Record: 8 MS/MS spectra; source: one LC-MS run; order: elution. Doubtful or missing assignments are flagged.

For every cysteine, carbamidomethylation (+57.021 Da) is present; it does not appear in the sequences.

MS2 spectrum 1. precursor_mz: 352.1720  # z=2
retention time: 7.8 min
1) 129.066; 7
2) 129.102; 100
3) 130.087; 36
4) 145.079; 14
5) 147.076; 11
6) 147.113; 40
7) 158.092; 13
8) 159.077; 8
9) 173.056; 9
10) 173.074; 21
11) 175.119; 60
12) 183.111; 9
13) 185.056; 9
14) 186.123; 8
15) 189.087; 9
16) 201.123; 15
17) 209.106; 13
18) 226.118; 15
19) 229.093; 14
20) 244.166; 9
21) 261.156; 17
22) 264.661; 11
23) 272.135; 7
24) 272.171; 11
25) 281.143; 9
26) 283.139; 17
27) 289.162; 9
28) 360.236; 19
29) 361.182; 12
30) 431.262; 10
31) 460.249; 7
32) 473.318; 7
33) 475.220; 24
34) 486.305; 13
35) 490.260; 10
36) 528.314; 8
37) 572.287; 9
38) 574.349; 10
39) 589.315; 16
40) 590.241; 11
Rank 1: DGAVGER
Confidence in the match: fairly high
Chemical formula: C27H46N10O12 | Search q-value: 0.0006 | Taxon: Mus musculus | Neutral mass: 702.329 Da
Ion assignments: 158.09 y1-NH3 | 173.06 b2 | 175.12 y1 | 361.18 y3 | 460.25 y4

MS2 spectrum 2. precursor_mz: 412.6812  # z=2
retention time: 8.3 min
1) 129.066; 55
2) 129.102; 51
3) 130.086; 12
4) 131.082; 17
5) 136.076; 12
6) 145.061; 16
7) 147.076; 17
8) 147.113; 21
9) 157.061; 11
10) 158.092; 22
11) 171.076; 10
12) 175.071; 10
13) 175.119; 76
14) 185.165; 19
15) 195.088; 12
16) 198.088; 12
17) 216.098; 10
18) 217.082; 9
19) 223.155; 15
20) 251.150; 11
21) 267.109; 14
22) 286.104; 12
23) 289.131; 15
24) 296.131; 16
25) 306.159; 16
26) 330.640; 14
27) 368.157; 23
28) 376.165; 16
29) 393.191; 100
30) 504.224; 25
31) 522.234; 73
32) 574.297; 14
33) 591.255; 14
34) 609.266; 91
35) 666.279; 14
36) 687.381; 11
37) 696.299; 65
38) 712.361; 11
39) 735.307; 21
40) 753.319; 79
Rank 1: AGSSESMR
Confidence in the match: high
Chemical formula: C30H53N11O14S | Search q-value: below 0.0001 | Neutral mass: 823.348 Da
Ion assignments: 129.07 b2 | 145.06 GS internal | 147.08 SS-CO internal | 157.06 SS-H2O internal | 158.09 y1-NH3 | 175.07 SS internal | 175.12 y1 | 198.09 b3-H2O | 216.10 b3 | 217.08 SE internal | 289.13 y2-NH3 | 296.13 y5-H2O^2+ | 306.16 y2 | 368.16 y7-H2O^2+ | 376.17 y3-NH3 | 393.19 y3 | 504.22 y4-H2O | 522.23 y4 | 591.26 y5-H2O | 609.27 y5 | 696.30 y6 | 735.31 y7-H2O | 753.32 y7

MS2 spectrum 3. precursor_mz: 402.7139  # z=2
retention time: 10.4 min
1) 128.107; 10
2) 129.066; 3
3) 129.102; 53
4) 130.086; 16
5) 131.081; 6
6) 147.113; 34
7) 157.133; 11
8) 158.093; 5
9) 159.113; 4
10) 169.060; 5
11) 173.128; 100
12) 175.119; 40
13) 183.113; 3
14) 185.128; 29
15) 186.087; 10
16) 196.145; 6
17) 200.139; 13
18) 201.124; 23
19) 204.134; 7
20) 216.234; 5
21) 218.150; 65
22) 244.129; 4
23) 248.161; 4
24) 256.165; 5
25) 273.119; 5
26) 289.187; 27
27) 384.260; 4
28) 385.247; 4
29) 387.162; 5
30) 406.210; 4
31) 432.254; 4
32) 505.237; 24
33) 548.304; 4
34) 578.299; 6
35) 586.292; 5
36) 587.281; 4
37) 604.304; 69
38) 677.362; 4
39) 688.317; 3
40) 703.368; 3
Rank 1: TVVTNDR
Confidence in the match: fairly high
Chemical formula: C32H57N11O13 | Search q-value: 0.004 | Taxon: Mus musculus | Neutral mass: 803.413 Da
Ion assignments: 158.09 y1-NH3 | 173.13 a2 | 175.12 y1 | 183.11 b2-H2O | 201.12 b2 | 273.12 y2-NH3 | 387.16 y3-NH3 | 505.24 y4 | 586.29 y5-H2O | 587.28 y5-NH3 | 604.30 y5 | 703.37 y6

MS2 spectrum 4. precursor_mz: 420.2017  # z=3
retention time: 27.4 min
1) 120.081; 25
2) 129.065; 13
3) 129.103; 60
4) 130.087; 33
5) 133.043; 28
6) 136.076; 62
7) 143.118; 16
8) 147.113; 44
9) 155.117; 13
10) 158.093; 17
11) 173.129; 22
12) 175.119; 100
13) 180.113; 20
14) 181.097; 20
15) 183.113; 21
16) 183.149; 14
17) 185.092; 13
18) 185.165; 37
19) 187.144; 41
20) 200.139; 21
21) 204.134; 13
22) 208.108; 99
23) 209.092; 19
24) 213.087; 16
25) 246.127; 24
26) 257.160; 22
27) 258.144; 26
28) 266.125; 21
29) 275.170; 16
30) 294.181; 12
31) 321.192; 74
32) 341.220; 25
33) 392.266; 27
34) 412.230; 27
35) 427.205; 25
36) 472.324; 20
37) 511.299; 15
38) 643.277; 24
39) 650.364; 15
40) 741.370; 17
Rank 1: GACLTLTDHDR
Confidence in the match: low
Alternatives: M[+15.9949]PDGSMLVHQK - very low
Another sequence also explains some of the peaks.
Neutral mass: 1257.583 Da
Ion assignments, assuming the first: 129.07 b2 | 133.04 Imm-C(cam) | 158.09 y1-NH3 | 175.12 y1 | 427.21 y3 | 643.28 y5

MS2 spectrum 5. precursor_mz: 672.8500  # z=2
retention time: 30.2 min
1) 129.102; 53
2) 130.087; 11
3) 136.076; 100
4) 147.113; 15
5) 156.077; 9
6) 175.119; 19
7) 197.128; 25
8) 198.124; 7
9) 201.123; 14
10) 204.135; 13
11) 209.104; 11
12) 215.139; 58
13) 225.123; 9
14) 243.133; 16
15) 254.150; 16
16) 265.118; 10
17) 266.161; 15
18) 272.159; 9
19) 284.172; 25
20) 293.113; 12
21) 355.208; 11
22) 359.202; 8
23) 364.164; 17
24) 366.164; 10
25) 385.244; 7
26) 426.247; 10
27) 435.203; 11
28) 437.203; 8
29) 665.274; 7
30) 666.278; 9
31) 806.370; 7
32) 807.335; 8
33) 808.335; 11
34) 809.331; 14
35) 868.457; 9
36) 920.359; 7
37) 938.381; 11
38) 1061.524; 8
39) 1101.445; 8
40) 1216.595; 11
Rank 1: KSNFEEALAAHK
Confidence in the match: high
Chemical formula: C59H93N17O19 | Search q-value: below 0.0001 | Taxon: Mus musculus | Neutral mass: 1343.685 Da
Ion assignments: 129.10 y1-H2O | 130.09 y1-NH3 | 147.11 y1 | 198.12 b2-H2O | 266.16 y2-H2O | 284.17 y2 | 355.21 y3 | 426.25 y4 | 806.37 b7 | 868.46 y8 | 1061.52 b10 | 1216.60 y11

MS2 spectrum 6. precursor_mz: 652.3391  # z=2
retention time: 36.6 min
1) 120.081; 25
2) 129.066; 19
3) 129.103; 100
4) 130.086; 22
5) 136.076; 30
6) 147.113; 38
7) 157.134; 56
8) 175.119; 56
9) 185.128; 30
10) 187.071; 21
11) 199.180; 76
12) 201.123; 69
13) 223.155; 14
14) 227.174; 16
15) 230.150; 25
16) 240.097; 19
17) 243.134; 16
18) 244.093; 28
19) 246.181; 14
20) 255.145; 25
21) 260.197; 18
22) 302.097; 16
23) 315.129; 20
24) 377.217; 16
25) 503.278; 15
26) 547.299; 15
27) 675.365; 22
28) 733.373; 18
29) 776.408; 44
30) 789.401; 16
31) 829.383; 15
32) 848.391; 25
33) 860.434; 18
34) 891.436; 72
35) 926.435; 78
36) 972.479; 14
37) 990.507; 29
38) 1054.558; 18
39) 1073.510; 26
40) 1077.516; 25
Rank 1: LITQDTENELK
Confidence in the match: high
Chemical formula: C55H94N14O22 | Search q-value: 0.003 | Neutral mass: 1302.664 Da
Ion assignments: 129.10 y1-H2O | 130.09 y1-NH3 | 147.11 y1 | 199.18 a2 | 227.17 b2 | 260.20 y2 | 503.28 y4 | 733.37 y6 | 848.39 y7 | 1077.52 y9
Likely co-fragmented peptide: ADQVDTQQLMR, 2+, precursor 652.82. Ions: 175.12 y1 | 187.07 b2 | 315.13 b3 | 547.30 y4 | 675.37 y5 | 776.41 y6 | 891.44 y7 | 990.51 y8

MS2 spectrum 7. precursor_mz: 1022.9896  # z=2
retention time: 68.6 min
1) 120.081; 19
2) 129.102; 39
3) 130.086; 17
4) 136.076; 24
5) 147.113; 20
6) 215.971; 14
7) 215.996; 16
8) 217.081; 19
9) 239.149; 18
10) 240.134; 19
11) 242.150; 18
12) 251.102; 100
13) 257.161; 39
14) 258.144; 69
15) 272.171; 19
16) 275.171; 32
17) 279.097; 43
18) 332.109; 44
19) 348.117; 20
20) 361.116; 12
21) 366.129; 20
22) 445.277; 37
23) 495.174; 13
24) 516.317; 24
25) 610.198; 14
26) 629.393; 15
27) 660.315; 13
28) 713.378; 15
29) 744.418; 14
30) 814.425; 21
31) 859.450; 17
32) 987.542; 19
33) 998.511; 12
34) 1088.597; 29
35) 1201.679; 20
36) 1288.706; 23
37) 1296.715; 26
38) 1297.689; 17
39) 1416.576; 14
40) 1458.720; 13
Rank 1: DYSEDFSLTKDDIAGIQK
Confidence in the match: high
Chemical formula: C89H137N21O34 | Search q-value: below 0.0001 | Taxon: Mus musculus | Neutral mass: 2043.965 Da
Ion assignments: 120.08 Imm-F | 129.10 y1-H2O | 130.09 y1-NH3 | 136.08 Imm-Y | 147.11 y1 | 217.08 SE internal | 242.15 IQ internal | 251.10 a2 | 257.16 y2-H2O | 258.14 y2-NH3 | 275.17 y2 | 279.10 b2 | 332.11 SED internal | 348.12 b3-H2O | 366.13 b3 | 445.28 y4 | 495.17 b4 | 516.32 y5 | 610.20 b5 | 629.39 y6 | 744.42 y7 | 859.45 y8 | 987.54 y9 | 1088.60 y10 | 1201.68 y11 | 1288.71 y12 | 1416.58 b12

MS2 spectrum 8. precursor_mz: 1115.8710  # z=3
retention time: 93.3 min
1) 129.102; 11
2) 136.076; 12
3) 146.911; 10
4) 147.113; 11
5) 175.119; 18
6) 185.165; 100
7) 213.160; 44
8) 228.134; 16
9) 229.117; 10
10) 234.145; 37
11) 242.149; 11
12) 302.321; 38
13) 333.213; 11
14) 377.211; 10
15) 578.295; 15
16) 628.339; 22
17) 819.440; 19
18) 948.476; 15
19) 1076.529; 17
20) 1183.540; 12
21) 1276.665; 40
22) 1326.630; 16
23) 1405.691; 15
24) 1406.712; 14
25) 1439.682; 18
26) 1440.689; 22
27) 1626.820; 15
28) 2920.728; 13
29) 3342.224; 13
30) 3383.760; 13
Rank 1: LVSSSNAMENASHQASVQVESLQEQLNMVSK
Confidence in the match: fairly high
Chemical formula: C137H229N41O52S2 | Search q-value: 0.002 | Taxon: Mus musculus | Neutral mass: 3344.591 Da
Ion assignments: 129.10 y1-H2O | 147.11 y1 | 185.17 a2 | 213.16 b2 | 228.13 VQ internal | 229.12 VE internal | 234.15 y2 | 242.15 LQ internal | 333.21 y3 | 578.30 y5 | 819.44 y7 | 948.48 y8 | 1076.53 y9 | 1276.67 y11 | 1405.69 y12

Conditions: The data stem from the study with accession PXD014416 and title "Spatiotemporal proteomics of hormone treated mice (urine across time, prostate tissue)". The sample analysed here came from Mus musculus. Sample conditions: material: prostate; treatment: untreated; time: 8 weeks. Proteins were proteolysed with trypsin. MS2 spectra: HCD, acquired on Q Exactive.